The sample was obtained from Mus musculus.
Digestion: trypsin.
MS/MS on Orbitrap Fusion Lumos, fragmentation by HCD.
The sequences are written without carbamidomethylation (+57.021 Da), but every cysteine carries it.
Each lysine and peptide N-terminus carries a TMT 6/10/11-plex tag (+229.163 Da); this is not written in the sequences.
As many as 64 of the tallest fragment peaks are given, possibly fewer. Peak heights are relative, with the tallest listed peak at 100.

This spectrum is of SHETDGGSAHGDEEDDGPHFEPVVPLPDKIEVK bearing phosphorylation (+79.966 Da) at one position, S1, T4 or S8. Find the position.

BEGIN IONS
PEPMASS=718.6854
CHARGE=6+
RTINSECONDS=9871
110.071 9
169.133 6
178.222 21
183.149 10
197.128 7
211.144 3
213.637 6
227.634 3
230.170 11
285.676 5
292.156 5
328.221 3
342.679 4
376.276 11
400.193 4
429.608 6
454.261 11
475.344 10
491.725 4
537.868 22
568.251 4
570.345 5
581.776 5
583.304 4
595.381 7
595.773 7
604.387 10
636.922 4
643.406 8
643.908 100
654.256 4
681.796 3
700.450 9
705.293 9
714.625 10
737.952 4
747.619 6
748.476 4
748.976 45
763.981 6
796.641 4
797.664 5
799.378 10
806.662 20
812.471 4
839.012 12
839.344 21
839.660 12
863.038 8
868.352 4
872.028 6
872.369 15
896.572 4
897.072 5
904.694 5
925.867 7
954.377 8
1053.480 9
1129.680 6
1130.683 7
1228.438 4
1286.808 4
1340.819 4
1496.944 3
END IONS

When tested against b4++ at 342.679, b5++ at 400.193 and b5 at 799.378, the placement at S8 holds and the placement at T4 does not. Agreement with b3++ at 292.156, b2 at 454.261 and b5 at 799.378 is found for S8 but not for S1. The location is S8: SHETDGGS(+79.97)AHGDEEDDGPHFEPVVPLPDKIEVK.

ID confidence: confident, 99%
Annotated peaks: y1 (376.276); y2 (475.344); y3 (604.387); y5++ (537.868); y6++ (595.381); y7 (1286.808); y7++ (643.908); y7+++ (429.608); y8++ (700.450); y9 (1496.944); y9++ (748.976); y12++ (896.572); b2 (454.261); b2++ (227.634); b3 (583.304); b3++ (292.156); b4++ (342.679); b5 (799.378); b5++ (400.193); b23+++ (904.694); b8-H3PO4++ (491.725); b9-H3PO4 (1053.480); b10-H3PO4++ (595.773); b12-H3PO4++ (681.796); b15-H3PO4++ (868.352); b16-H3PO4++ (925.867); b17-H3PO4++ (954.377); PV-CO internal (169.133); PL-CO internal (183.149); PV internal (197.128); PL internal (211.144); PDK internal (570.345); PDKIE internal (812.471); immonium H (110.071); tag ion (230.170); y12++ isotope (897.072)